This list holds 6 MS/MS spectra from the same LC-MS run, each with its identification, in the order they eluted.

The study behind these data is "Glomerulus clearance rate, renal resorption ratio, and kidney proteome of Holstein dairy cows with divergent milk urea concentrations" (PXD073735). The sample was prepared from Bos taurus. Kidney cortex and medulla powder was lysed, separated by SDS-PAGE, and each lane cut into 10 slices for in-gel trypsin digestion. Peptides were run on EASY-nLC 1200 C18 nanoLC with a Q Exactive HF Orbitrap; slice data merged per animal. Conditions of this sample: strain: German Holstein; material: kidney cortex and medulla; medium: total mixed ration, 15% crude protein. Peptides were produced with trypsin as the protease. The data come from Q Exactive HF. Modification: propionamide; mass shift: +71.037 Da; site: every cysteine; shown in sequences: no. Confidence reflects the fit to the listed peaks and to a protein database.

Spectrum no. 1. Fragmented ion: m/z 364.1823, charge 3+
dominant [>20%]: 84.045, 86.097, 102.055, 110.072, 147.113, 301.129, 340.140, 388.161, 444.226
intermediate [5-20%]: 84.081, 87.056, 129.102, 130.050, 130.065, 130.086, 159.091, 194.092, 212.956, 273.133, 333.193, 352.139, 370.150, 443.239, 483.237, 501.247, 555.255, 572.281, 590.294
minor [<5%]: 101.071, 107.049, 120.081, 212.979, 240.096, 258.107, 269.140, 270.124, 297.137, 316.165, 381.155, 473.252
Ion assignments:
147.11,y1 +K
333.19,y2 +W
590.29,y4 +EQ
301.13,b2 +HY
388.16,b3 +S
501.25,b4 +L
129.10,y1-18
130.09,y1-17
316.17,y2-17
443.24,y3-18
444.23,y3-17
572.28,y4-18
370.15,b3-18
483.24,b4-18
273.13,a2
473.25,a4
240.10,internal EQ-18
258.11,internal EQ
84.05,imm E-18
84.08,imm K-17
86.10,imm L/I
101.07,imm Q
102.06,imm E
110.07,imm H
159.09,imm W
Possible identities:
1. HYSLEQWK - high, 99%
Molecular formula: C51H71N13O14; Monoisotopic mass: 1089.5243 Da; Mass error: +0.7 ppm; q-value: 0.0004

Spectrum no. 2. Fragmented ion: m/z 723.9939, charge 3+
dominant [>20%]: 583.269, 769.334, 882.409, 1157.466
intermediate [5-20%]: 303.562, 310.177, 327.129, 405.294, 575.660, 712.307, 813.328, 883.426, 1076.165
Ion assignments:
310.18,y2 +YK
583.27,y5 +SGE
712.31,y6 +E
769.33,y7 +G
882.41,y8 +L
327.13,b3-18
1157.47,b11-18
Possible identities:
1. ETNPDTETEASILGESGEYK - fairly high, 90%
Molecular formula: C90H140N22O40; Monoisotopic mass: 2168.9597 Da; Mass error: +0.1 ppm; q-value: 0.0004

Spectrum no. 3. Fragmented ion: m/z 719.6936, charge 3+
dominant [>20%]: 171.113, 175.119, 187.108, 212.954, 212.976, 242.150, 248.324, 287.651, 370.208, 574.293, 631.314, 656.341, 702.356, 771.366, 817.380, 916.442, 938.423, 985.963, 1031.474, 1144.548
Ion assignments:
175.12,y1 +R
574.29,y5
287.65,y5^2
631.31,y6 +G
702.36,y7 +A
817.38,y8 +D
916.44,y9 +V
1031.47,y10 +D
171.11,b2 +AV
242.15,b3 +A
370.21,b4 +Q
656.34,internal PGCTLL
Possible identities:
1. AVAQTPGCTLLDVDAGPSTNR - high, 99%
Molecular formula: C89H149N27O33S; Monoisotopic mass: 2156.0532 Da; Mass error: +2.7 ppm; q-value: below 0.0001

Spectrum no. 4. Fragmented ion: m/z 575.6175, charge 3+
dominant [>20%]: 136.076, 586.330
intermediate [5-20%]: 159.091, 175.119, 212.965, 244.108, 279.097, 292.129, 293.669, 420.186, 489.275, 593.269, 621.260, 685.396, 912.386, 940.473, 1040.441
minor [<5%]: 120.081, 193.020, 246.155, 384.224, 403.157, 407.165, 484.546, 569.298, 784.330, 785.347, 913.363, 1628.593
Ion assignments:
175.12,y1 +R
489.28,y5
586.33,y6 +P
293.67,y6^2
685.40,y7 +V
621.26,b5
784.33,b6 +Y
912.39,b7 +Q
1040.44,b8 +Q
569.30,y6-17
593.27,a5
292.13,internal YQ
420.19,internal YQQ
136.08,imm Y
159.09,imm W
Possible identities:
1. YGVDWYQQVPGSGLR - high, 99%
Molecular formula: C79H113N21O23; Monoisotopic mass: 1723.8318 Da; Mass error: -0.7 ppm; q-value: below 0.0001

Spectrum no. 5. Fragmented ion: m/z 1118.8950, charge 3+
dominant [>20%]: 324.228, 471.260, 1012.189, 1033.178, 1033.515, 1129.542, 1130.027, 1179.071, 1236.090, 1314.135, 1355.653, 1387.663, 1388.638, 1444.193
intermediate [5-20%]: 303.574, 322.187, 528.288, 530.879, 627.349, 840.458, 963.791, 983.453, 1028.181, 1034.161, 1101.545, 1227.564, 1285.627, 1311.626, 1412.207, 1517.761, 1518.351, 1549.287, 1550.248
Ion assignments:
322.19,y2 +FR
1129.54,y21^2
1179.07,y22^2 +V
1236.09,y23^2 +N
1285.63,y24^2 +V
1314.14,y25^2 +G
1387.66,y26^2 +M(ox)
1444.19,y27^2 +I
1549.29,y29^2 +PI
1033.18,y29^3
1227.56,y23-17^2
1355.65,y26-64^2
1412.21,y27-64^2
324.23,internal PII
471.26,internal PIIM(ox)
528.29,internal PIIM(ox)G
627.35,internal PIIM(ox)GV
1033.52,y29^3 iso1
Possible identities:
1. ASVPIIM(ox)GVNVGTSITSTLVSMAQSGDRDEFR - fairly high, 90%
Molecular formula: C141H236N40O50S2; Monoisotopic mass: 3353.6595 Da; Mass error: +1.1 ppm; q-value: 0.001

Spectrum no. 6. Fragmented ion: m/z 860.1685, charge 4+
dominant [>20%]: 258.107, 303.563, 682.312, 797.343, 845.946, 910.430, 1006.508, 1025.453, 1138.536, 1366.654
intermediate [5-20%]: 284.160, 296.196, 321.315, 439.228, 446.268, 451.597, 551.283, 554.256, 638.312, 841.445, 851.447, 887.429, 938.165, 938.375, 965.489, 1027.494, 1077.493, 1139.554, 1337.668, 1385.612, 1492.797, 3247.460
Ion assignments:
439.23,y3 +TYR
554.26,y4 +D
682.31,y5 +Q
797.34,y6 +D
910.43,y7 +I
1025.45,y8 +D
1138.54,y9 +L
1366.65,y11 +DL
258.11,b3 +AAD
638.31,b7
845.95,b16^2
1027.49,b19-18^2
284.16,internal PVS
Possible identities:
1. AADPVSPLLHELTFQAM(ox)AYDLLDIDQDTYR - fairly high, 90%
Molecular formula: C153H233N37O51S; Monoisotopic mass: 3436.6497 Da; Mass error: -1.4 ppm; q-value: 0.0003